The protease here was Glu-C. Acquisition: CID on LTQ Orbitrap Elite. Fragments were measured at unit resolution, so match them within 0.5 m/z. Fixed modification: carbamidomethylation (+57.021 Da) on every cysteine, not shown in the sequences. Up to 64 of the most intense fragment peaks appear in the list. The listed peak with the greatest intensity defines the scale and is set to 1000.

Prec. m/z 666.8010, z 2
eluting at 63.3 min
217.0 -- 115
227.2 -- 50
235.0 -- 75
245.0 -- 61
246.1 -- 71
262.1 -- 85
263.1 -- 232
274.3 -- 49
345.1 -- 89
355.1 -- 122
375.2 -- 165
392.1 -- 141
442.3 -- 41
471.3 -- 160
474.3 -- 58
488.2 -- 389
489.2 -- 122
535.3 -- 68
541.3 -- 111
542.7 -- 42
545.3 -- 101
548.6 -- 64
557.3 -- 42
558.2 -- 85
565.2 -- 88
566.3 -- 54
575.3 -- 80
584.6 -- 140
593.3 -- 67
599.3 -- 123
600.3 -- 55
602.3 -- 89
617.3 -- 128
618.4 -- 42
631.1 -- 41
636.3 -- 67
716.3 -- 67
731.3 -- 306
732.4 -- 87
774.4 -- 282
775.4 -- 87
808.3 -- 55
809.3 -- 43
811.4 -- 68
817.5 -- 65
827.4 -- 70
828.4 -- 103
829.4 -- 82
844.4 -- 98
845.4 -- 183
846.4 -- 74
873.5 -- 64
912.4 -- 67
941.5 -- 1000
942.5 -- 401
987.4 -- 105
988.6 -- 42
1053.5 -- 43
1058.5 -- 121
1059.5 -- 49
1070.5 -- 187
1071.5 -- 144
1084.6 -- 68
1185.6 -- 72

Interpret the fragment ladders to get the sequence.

The precursor at m/z 666.8010, charge 2+, has a neutral mass of 1331.587 Da.

The y series is read from the C-terminus and starts from water plus a proton (19.018):
y2 262.1: +243.1 = a gap (could be D + K/Q, or E + N, or G + W, or R + S, in either order)
y4 488.2: +226.1 = a gap (could be E + P, or L/I + L/I, in either order)
y5 617.3: +129.1 = E
y6 731.3: +114.0 = N
y7 844.4: +113.1 = L/I
y8 941.5: +97.1 = P
y9 1070.5: +129.0 = E
y10 1185.6: +115.1 = D
Whole peptide (MH+) minus the last y ion: 147.0 = F

The b ladder begins at 1.007 (a proton) and is read from the N-terminus:
b2 263.1: +262.1 = a gap (could be D + F, or D + M(+15.99), or M + M, or V + Y, in either order)
b3 392.1: +129.0 = E
b4 489.2: +97.1 = P
b5 602.3: +113.1 = L/I
b6 716.3: +114.0 = N
b7 845.4: +129.1 = E
b9 1071.5: +226.1 = a gap (could be E + P, or L/I + L/I, in either order)
Subtract the last b ion from the whole peptide (MH+, less water): 243.1 = a gap (could be D + K/Q, or E + N, or G + W, or R + S, in either order)

Result: FDEPLNE<gap 226.1><gap 243.1>, incomplete where a mass is shown. Mass does not tell L from I, so L stands for either.

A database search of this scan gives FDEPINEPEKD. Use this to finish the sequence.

The gap of 226.1 is PE, calculated 226.095.
The gap of 243.1 is KD, calculated 243.122.
Peptide mass: 1331.588 Da (calculated).

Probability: 99%
Fragment annotation: {"a2+": 235.0, "b2-NH3+": 246.1, "y2+": 262.1, "b2+": 263.1, "b3+": 392.1, "y4+": 488.2, "b4+": 489.2, "y10++": 593.3, "y5-H2O+": 599.3, "b5+": 602.3, "y5+": 617.3, "y5+ M+1": 618.4, "b6+": 716.3, "y6+": 731.3, "y6+ M+1": 732.4, "b7-NH3+": 828.4, "y7+": 844.4, "b7+": 845.4, "b7+ M+1": 846.4, "y8+": 941.5, "y9+": 1070.5, "b9+": 1071.5, "y10+": 1185.6}